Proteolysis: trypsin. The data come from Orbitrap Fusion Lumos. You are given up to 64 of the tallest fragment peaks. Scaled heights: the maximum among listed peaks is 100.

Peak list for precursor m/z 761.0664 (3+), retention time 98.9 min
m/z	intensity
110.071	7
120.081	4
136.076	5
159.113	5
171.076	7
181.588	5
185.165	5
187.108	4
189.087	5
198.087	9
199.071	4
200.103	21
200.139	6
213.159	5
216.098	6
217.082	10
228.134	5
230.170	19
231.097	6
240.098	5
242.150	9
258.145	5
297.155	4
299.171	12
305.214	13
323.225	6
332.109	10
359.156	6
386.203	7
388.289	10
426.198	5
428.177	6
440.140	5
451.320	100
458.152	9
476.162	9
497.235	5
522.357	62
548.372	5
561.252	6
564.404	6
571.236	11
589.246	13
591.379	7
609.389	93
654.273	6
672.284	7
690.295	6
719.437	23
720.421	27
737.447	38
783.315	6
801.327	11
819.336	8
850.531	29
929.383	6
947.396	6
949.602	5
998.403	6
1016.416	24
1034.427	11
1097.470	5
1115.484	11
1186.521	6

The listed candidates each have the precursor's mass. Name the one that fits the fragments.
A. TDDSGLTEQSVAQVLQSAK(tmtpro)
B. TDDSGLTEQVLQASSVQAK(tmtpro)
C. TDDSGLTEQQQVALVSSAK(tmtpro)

The answer is A.

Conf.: 99%
Marked peaks: 159.113: SV-CO internal; 185.165: VL-CO internal; 187.108: SV internal; 189.087: a2; 198.087: QS-H2O internal; 199.071: b2-H2O; 200.103: AQ internal; 200.139: QV-CO internal; 213.159: VL internal; 216.098: QS internal; 217.082: b2; 228.134: QV internal; 231.097: TE internal; 242.150: LQ internal; 258.145: SGL internal; 299.171: VAQ internal; 305.214: intact tag; 332.109: b3; 359.156: TEQ internal; 386.203: QSVA internal; 451.320: y1; 458.152: b5-H2O; 476.162: b5; 522.357: y2; 561.252: a6; 571.236: b6-H2O; 589.246: b6; 591.379: y3-H2O; 609.389: y3; 672.284: b7-H2O; 690.295: b7; 719.437: y4-H2O; 720.421: y4-NH3; 737.447: y4; 801.327: b8-H2O; 819.336: b8; 850.531: y5; 929.383: b9-H2O; 947.396: b9; 949.602: y6; 1016.416: b10-H2O; 1034.427: b10; 1115.484: b11-H2O; 1186.521: b12-H2O